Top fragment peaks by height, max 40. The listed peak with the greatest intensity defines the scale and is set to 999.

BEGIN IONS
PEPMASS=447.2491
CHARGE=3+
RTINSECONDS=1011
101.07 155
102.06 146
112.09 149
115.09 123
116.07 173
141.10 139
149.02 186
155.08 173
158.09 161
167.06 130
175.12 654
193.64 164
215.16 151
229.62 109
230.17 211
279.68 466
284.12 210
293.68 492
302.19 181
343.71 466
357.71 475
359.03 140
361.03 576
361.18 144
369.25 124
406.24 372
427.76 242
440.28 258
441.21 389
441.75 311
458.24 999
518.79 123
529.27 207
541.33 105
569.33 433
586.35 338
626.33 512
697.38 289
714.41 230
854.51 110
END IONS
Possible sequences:
1. (+229.16)-RAEQPAPGER [0.99]
Modifications: a TMT 6/10/11-plex tag on the N-terminus
Molecular formula: C53[13C]4H95N18[15N]O18
Calculated monoisotopic mass: 1338.7207 Da
Explained intensity: 70%
From protein: La ribonucleoprotein 1B (Larp1b, F6U5V1)
Observed mass: 1338.725 Da
Residues the ladder does not order: A2-E3
Peak assignments:
ion	m/z
Imm-Q	101.07
Imm-E	102.06
Imm-R-17	112.09
internal PG	155.08
y1-17	158.09
y1	175.12
b1^2	193.64
y4^2	229.62
cleaved tag	230.17
internal PGE	284.12
b3^2	293.68
b4^2	357.71
y3	361.18
b5^2	406.24
b2-17	440.28
y4-17	441.21
b6^2	441.75
y4	458.24
b8^2	518.79
y5	529.27
b3-17	569.33
b3	586.35
y6	626.33
b4-17	697.38
b4	714.41

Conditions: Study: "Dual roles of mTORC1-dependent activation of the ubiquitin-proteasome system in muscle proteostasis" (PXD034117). Sample origin: Mus musculus. Experimental condition: material: skeletal muscle. The protein sample was treated with trypsin for digestion. These spectra were measured on Q Exactive HF.